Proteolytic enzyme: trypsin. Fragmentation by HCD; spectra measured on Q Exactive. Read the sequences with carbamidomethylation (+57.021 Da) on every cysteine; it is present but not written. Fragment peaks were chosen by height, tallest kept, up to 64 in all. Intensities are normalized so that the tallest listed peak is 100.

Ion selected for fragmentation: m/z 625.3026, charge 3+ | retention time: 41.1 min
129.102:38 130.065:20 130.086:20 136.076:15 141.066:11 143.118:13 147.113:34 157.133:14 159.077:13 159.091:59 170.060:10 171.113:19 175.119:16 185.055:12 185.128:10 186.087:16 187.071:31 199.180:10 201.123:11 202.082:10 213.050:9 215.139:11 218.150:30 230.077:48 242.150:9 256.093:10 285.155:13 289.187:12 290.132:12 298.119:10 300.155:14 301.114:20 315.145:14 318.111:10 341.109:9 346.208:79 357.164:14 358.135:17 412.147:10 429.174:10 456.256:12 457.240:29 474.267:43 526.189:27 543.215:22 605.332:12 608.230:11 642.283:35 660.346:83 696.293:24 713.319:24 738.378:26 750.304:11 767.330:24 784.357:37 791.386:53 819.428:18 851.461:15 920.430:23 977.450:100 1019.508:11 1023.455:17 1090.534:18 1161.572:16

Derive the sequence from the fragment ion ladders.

Precursor: m/z 625.3026; charge: 3+; neutral mass: 1872.886 Da.

Series: y; read from: C-terminus; start: water plus a proton (19.018):
y1 147.113: +128.095 = K
y2 218.150: +71.037 = A
y3 289.187: +71.037 = A
y4 346.208: +57.021 = G
y5 474.267: +128.059 = Q
y6 660.346: +186.079 = W
y7 791.386: +131.040 = M
y8 920.430: +129.044 = E
y9 977.450: +57.020 = G
y10 1090.534: +113.084 = L/I
y11 1161.572: +71.038 = A
Spacing between the final y ion and MH+: 712.32 = an unresolved gap

b ladder from the N-terminus, baseline proton = 1.007:
b ion 358.135: +357.128 = an unresolved gap
b ion 429.174: +71.039 = A
b ion 543.215: +114.041 = N
b ion 642.283: +99.068 = V
b ion 713.319: +71.036 = A
b ion 784.357: +71.038 = A

Partial sequence: [357.128 Da]ANVAALGEMWQGAAK. L = Leu or Ile.

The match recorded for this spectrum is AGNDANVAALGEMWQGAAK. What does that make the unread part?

357.128: AGND, 357.128 by calculation
Total: 1872.879 Da calculated, 1872.886 Da from the precursor.

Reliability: 99%
Assigned peaks: [(129.102, "y1-H2O"), (130.086, "y1-NH3"), (143.118, "int VA-CO"), (147.113, "y1"), (157.133, "int AL-CO"), (159.077, "int DA-CO"), (159.091, "W immonium"), (171.113, "int VA"), (185.128, "int AL"), (186.087, "int AN"), (187.071, "int DA"), (201.123, "y2-NH3"), (202.082, "int ND-CO"), (218.150, "y2"), (230.077, "int ND"), (242.150, "int VAA"), (285.155, "int ANV"), (289.187, "y3"), (300.155, "int LGE"), (301.114, "int NDA"), (315.145, "int WQ"), (318.111, "int GEM"), (341.109, "b4-NH3"), (346.208, "y4"), (358.135, "b4"), (412.147, "b5-NH3"), (429.174, "b5"), (457.240, "y5-NH3"), (474.267, "y5"), (526.189, "b6-NH3"), (543.215, "b6"), (642.283, "b7"), (660.346, "y6"), (696.293, "b8-NH3"), (713.319, "b8"), (767.330, "b9-NH3"), (784.357, "b9"), (791.386, "y7"), (920.430, "y8"), (977.450, "y9"), (1090.534, "y10"), (1161.572, "y11")]